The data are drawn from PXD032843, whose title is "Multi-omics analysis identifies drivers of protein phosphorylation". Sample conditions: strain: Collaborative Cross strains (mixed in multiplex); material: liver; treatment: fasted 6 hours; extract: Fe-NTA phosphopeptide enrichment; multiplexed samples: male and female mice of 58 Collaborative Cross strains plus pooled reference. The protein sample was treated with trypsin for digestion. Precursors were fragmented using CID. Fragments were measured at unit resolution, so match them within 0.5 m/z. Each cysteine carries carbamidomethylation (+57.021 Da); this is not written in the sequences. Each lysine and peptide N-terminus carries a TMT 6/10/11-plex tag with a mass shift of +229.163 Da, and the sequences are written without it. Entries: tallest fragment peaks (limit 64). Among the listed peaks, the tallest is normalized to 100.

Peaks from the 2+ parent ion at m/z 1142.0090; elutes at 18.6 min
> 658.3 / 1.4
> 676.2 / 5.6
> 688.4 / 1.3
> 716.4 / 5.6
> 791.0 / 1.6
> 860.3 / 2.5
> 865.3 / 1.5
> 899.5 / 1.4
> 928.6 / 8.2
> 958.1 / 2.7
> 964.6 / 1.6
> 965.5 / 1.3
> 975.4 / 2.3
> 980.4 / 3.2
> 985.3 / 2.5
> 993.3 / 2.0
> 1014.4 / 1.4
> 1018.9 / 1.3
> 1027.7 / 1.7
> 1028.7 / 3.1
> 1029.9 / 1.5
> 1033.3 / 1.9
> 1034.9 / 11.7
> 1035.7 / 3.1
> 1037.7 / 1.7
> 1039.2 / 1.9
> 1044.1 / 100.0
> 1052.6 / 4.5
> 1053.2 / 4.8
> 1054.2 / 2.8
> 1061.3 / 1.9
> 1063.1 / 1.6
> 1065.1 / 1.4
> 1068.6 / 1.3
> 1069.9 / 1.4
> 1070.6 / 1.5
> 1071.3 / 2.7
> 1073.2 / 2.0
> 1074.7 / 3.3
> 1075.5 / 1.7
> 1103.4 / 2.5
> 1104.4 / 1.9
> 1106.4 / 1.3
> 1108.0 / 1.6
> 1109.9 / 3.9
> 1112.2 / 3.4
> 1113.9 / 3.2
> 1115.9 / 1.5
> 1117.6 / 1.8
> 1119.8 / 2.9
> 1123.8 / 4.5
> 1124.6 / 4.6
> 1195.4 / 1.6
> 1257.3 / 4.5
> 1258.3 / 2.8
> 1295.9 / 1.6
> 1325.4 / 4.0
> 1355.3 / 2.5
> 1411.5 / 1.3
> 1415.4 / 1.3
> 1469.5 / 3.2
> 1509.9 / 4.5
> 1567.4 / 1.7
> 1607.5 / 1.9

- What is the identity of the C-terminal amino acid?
  It is lysine (K).

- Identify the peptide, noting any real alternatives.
  EKPDS[Phospho]DDS[Phospho]DGENK
Chance of being right: 99%
Not ruled out: none close

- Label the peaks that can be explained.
  y4 at 676.2; b2 at 716.4; y6-H3PO4 at 860.3; b4 at 928.6; y6 at 958.1; y7-H3PO4 at 975.4; y9-H3PO4 at 1257.3; y9-H3PO4 isotope at 1258.3; b7 at 1325.4; y9 at 1355.3; y11-H3PO4 at 1469.5

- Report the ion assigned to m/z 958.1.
  The peak at m/z 958.1 is the ion y6, which here means the last 6 residues (SDGENK), charge 1+.

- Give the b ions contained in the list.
  b2, b4 and b7.

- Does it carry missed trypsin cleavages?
  No missed cleavages.